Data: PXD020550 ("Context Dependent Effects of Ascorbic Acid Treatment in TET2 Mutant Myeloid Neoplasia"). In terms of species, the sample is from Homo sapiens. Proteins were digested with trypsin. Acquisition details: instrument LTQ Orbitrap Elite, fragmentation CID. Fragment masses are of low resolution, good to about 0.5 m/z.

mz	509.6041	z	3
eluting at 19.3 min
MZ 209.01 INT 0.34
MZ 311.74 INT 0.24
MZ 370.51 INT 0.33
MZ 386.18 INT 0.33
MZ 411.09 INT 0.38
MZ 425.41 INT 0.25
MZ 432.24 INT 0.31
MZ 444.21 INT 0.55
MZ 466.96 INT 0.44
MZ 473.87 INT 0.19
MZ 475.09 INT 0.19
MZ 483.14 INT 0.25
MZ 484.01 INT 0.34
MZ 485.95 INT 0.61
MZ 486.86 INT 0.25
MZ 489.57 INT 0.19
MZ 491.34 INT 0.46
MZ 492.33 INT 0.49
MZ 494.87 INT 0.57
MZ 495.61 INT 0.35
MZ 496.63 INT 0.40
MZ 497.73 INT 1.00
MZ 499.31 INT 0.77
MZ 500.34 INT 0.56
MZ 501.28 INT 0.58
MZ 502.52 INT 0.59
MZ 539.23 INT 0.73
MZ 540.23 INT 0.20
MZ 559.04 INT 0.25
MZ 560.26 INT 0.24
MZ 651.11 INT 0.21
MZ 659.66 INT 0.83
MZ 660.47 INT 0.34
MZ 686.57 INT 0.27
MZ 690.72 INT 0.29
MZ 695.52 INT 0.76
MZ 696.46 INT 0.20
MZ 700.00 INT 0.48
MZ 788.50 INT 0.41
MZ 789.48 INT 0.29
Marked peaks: y4 432.24 | y7 788.50 | y8^2 444.21 | y9^2 494.87 | y10^2 559.04 | y13^2 695.52 | b2 209.01 | b4 411.09 | b5 539.23 | b7^2 370.51 | b13^2 690.72 | y13-H2O^2 686.57 | y12^2 or y6 659.66 | b5 iso1 540.23
Best candidate: HASDKTVEVKPGMK
Posterior probability: 0.99
Modifications: none; Precursor error: -1.2 ppm; Matched intensity: 38%; Bonds covered: 8 of 13; Cleavage: one end was not made by the enzyme